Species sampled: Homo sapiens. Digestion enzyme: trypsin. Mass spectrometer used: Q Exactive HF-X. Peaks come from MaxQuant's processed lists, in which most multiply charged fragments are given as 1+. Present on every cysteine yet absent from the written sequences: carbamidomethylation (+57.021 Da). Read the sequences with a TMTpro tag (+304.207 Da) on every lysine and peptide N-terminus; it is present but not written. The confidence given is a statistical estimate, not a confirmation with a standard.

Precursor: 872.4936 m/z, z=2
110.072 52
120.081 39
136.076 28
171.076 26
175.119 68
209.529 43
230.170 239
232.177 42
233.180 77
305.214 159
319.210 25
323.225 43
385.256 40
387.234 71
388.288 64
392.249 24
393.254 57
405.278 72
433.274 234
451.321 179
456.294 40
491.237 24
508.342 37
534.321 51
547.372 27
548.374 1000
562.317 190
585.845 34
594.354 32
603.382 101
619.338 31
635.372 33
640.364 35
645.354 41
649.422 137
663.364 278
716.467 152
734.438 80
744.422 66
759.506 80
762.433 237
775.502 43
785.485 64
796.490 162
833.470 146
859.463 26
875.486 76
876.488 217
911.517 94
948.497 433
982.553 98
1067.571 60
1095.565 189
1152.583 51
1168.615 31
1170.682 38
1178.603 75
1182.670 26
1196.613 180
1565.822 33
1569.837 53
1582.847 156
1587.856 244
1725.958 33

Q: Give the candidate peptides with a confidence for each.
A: QETVADFTPK, 99%

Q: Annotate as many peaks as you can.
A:
- imm. F, 120.081
- tag ion, 305.214
- a1, 405.278
- b1, 433.274
- y1, 451.321
- a2, 534.321
- y2, 548.374
- b2, 562.317
- a3, 635.372
- b3-H2O, 645.354
- y3, 649.422
- b3, 663.364
- a4, 734.438
- b4-H2O, 744.422
- b4, 762.433
- y4, 796.490
- b5, 833.470
- y5, 911.517
- b6, 948.497
- y6, 982.553
- a7, 1067.571
- b7, 1095.565
- a8, 1168.615
- b8-H2O, 1178.603
- y8, 1182.670
- b8, 1196.613

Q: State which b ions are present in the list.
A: b1, b2, b3, b4, b5, b6, b7 and b8.

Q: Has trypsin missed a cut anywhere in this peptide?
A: No, none.